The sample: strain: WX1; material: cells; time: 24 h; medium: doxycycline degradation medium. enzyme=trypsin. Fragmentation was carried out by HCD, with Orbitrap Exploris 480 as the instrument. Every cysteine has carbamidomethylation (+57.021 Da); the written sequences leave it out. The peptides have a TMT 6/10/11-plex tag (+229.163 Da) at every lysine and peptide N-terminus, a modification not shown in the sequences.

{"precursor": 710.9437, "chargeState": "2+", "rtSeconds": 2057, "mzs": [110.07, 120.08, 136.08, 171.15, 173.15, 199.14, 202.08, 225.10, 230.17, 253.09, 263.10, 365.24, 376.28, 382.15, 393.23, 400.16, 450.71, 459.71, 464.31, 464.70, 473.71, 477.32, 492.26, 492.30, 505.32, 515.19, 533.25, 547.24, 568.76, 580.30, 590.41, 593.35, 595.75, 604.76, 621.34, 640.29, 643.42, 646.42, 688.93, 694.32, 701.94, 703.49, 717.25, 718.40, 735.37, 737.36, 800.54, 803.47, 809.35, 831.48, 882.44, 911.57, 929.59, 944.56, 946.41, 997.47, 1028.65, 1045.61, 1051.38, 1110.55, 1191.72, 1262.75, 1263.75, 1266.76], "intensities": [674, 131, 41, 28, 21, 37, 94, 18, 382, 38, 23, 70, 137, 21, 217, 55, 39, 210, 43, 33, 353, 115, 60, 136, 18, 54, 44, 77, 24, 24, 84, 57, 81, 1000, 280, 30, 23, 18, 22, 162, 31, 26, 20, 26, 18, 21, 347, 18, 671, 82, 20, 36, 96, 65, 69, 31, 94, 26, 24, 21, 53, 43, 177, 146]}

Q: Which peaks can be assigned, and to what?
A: y1 376.28, y2 477.32, y3 590.41, y4 703.49, y5 800.54, y6 929.59, y7 1028.65, b1 393.23, b2 492.30, b3 621.34, b4 718.40, b5 831.48, b6 944.56, b7 1045.61, y6-H2O 911.57, a1 365.24, a2 464.31, a3 593.35, precursor-H2O++ 701.94, immonium Y 136.08, whole tag 230.17

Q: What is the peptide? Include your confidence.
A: YVEPLLTK (confidence 99%)

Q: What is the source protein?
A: Large ribosomal subunit protein bL17 (rplQ, A0A0N0ZUD8, Chryseobacterium indologenes), residues 47 to 54; it is shared, with other genes numbering 1.

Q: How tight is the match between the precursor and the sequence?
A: m/z calculated: 710.9444. Resulting error: -1.0 ppm.

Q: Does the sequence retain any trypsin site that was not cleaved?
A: It has none.

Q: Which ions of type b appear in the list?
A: b1, b2, b3, b4, b5, b6 and b7.